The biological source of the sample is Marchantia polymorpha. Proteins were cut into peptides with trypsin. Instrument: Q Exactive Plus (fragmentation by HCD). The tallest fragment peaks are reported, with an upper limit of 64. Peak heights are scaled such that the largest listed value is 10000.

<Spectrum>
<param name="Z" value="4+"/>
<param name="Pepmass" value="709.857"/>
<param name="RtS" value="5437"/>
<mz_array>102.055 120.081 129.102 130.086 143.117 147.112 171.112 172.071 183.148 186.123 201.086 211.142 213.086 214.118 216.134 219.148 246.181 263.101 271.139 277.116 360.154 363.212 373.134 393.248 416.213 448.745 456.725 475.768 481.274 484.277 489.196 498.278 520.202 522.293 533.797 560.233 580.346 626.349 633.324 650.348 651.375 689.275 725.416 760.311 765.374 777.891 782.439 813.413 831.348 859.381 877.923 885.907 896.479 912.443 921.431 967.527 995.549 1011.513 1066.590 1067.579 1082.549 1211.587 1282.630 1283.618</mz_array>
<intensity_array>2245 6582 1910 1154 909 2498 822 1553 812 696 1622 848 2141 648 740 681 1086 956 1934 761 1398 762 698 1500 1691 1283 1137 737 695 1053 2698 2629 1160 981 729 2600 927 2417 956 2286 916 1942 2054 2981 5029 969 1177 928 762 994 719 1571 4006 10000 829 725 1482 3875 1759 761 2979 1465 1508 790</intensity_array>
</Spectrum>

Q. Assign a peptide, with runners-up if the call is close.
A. SKEAPLVGNVAPDFEAEAVFDQEFVK
Probability: 99%

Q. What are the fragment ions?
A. 102.055 -> E immonium, 120.081 -> F immonium, 129.102 -> y1-H2O, 130.086 -> y1-NH3, 143.117 -> int(VA-CO), 147.112 -> y1, 171.112 -> int(VA), 172.071 -> int(GN), 183.148 -> int(PL-CO), 186.123 -> int(NV-CO), 201.086 -> int(EA), 211.142 -> int(PL), 213.086 -> int(PD), 214.118 -> int(NV), 216.134 -> b2, 246.181 -> y2, 263.101 -> int(DF), 271.139 -> int(VGN), 277.116 -> int(FE), 360.154 -> int(PDF), 363.212 -> b7++, 373.134 -> int(DQE), 393.248 -> y3, 416.213 -> b4, 448.745 -> b9++, 456.725 -> y7++, 481.274 -> int(PLVGN), 489.196 -> int(PDFE), 498.278 -> b10++, 520.202 -> int(FDQE), 522.293 -> y4, 533.797 -> b11++, 560.233 -> int(PDFEA), 580.346 -> int(PLVGNV), 626.349 -> b6, 633.324 -> y5-NH3, 650.348 -> y5, 689.275 -> int(PDFEAE), 725.416 -> b7, 765.374 -> y6, 777.891 -> b15++, 782.439 -> b8, 813.413 -> b16++, 877.923 -> b17++, 885.907 -> y15++, 896.479 -> b9, 912.443 -> y7, 921.431 -> y16++, 995.549 -> b10, 1011.513 -> y8, 1066.590 -> b11, 1082.549 -> y9, 1211.587 -> y10, 1282.630 -> y11

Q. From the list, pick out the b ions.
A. b2, b4, b6, b7, b8, b9, b10, b11, b15, b16 and b17.

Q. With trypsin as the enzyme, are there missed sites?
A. 1; cleavage was missed after K2.

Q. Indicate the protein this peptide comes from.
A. thioredoxin-dependent peroxiredoxin (Mp_1g11790, A0AAF6AP48), residues 78 to 103 (other genes whose proteins hold it: 1).

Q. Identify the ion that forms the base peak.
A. The peak at m/z 912.443 is assigned to y7, which represents the last 7 residues (FDQEFVK), charge 1+.